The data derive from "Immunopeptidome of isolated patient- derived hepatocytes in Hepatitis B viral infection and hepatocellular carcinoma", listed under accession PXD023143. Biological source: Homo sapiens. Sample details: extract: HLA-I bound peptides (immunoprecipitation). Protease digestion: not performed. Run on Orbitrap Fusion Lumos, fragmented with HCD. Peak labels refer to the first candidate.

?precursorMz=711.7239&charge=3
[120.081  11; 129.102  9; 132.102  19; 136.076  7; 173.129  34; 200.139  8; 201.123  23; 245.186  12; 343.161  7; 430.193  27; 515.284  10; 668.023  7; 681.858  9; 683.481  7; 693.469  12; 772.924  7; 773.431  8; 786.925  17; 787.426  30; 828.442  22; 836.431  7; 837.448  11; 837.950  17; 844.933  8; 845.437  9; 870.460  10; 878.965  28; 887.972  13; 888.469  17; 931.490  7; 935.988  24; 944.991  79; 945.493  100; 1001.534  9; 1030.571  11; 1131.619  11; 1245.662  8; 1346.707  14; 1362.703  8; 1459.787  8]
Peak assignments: 132.102 y1 +I | 245.186 y2 +L | 201.123 b2 +SL | 430.193 b4 +ND | 1362.703 b12 | 681.858 b12++ | 786.925 b14++ +PL | 837.448 b15++ +T | 887.972 b16++ +T | 944.991 b17++ +N | 1001.534 b18++ +L | 787.426 y14-NH3++ | 828.442 b15-H2O++ | 878.965 b16-H2O++ | 935.988 b17-H2O++ | 173.129 a2 | 200.139 int. AK | 343.161 int. LND | 120.081 imm F | 837.950 b15++ iso1 | 888.469 b16++ iso1 | 945.493 b17++ iso1
Leading candidate: SLNDITAKERFSPLTTNLI, high, 90%
Mods: none | Molecular formula: C94H157N25O31 | Calculated monoisotopic mass: 2132.1477 Da | Intensity explained: 77% | Protein: ATP synthase peripheral stalk subunit OSCP, mitochondrial (ATP5PO, P48047) | Position in protein: 91-109 | Residues whose order the peaks leave open: S1-L2, N3-D4, I5-S12, P13-L14